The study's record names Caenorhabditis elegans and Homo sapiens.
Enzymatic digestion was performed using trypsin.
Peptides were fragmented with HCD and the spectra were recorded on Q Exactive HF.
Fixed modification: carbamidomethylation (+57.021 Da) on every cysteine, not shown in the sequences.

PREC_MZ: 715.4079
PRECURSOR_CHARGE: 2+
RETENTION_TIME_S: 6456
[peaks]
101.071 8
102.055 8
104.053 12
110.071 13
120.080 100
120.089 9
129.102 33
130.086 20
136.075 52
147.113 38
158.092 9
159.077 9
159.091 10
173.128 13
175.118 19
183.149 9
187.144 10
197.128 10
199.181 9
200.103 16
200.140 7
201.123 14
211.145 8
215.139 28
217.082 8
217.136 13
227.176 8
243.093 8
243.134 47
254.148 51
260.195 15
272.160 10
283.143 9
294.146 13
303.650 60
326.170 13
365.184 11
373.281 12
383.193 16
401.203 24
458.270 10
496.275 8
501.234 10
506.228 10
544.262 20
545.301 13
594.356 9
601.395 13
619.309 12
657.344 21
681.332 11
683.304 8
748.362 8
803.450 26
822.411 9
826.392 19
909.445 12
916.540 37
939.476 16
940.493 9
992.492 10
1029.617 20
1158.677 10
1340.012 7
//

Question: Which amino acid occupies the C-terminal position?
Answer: Lysine (K).

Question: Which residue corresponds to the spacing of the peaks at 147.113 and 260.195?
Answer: For a gap of 113.082, the match is leucine or isoleucine (L/I), with residue mass 113.084.

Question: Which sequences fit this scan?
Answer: GTIEILSDVQ[+0.9840]LIK
Certainty: 98%

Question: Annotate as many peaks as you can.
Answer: 102.055 = immonium E; 129.102 = y1-18; 130.086 = y1-17; 147.113 = y1; 159.077 = b2; 254.148 = b3-18; 260.195 = y2; 272.160 = b3; 373.281 = y3; 383.193 = b4-18; 401.203 = b4; 496.275 = b5-18; 601.395 = y5; 803.450 = y7; 916.540 = y8; 1029.617 = y9

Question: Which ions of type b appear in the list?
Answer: b2, b3 and b4.

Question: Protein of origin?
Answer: Putative ribosomal protein uL10-like (RPLP0P6, Q8NHW5, Homo sapiens), residues 150 to 162 (other genes whose proteins hold it: 1).

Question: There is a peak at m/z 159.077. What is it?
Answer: The ion b2 accounts for m/z 159.077: the first 2 residues (GT), charge 1+.